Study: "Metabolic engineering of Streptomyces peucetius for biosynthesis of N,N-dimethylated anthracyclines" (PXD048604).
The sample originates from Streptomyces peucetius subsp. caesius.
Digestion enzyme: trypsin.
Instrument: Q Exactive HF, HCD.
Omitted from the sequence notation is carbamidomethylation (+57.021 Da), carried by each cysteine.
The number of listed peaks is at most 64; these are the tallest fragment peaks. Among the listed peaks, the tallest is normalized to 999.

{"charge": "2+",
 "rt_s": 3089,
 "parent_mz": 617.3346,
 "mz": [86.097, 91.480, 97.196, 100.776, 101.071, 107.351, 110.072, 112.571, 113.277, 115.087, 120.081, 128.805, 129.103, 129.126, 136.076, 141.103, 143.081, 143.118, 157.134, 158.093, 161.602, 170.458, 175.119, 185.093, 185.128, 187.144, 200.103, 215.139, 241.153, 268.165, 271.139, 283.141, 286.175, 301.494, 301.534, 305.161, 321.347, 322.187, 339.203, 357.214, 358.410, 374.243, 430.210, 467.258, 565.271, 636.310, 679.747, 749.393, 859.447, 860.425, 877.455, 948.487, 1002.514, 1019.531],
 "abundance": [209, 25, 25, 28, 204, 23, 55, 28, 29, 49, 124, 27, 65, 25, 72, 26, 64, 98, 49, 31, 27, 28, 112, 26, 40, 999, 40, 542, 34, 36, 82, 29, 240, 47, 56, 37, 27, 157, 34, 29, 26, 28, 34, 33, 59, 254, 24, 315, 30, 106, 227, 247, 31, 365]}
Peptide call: TLAAQLANEFR
Chance of being right: 99%
Mods: none
Molecular formula: C54H88N16O17
Precursor error: +2.7 ppm
Explained intensity: 83%
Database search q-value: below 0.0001
Protein match: UvrABC system protein B (uvrB, A0ABY6I3G2)
Taxon: Streptomyces peucetius
Neutral mass: 1232.655 Da
Residues the ladder does not order: T1-L2, N8-E9
Explained peaks:
175.119 y1
322.187 y2
565.271 y4
636.310 y5
749.393 y6
877.455 y7
948.487 y8
1019.531 y9
215.139 b2
286.175 b3
357.214 b4
158.093 y1-NH3
305.161 y2-NH3
859.447 y7-H2O
860.425 y7-NH3
268.165 b3-H2O
339.203 b4-H2O
467.258 b5-H2O
187.144 a2
115.087 int. AA-CO
143.081 int. AA
157.134 int. LA-CO
185.128 int. LA
200.103 int. AQ
271.139 int. AAQ
86.097 imm. L/I
101.071 imm. Q
120.081 imm. F